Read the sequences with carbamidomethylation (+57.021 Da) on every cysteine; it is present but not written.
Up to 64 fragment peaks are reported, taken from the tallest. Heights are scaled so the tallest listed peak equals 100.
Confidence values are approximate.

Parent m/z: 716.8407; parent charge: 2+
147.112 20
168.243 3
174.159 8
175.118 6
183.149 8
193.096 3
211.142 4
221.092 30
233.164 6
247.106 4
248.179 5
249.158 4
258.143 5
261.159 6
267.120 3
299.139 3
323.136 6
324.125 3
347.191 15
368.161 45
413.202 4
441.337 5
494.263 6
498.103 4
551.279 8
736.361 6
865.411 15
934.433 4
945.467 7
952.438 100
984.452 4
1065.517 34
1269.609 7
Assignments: 147.11 y1+ +K | 347.19 y3+ +AE | 494.26 y4+ +F | 551.28 y5+ +G | 736.36 y7+ +NA | 865.41 y8+ +E | 952.44 y9+ +S | 1065.52 y10+ +L | 1269.61 y12+ +GF | 221.09 b2+ +YG | 368.16 b3+ +F | 258.14 y2-H2O+ | 934.43 y9-H2O+ | 193.10 a2+ | 233.16 FL-CO internal | 261.16 FL internal
Peptide: YGFLSENAGFAEK (confidence 99%)
PTMs: none
Theoretical neutral mass: 1431.6670 Da
Precursor error: -0.1 ppm
Bond coverage: 10 of 12
Measured neutral mass: 1431.667 Da
Peptide ends: one end was not made by the enzyme
Order taken from the database: N7-A8, A11-E12

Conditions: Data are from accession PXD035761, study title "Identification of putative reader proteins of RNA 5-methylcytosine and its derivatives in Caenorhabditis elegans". Sample: Caenorhabditis elegans. Cleavage enzyme: trypsin. Mass spectrometer used: Q Exactive. Multiply charged fragments may be listed at their singly charged m/z, since the data were charge-deconvoluted.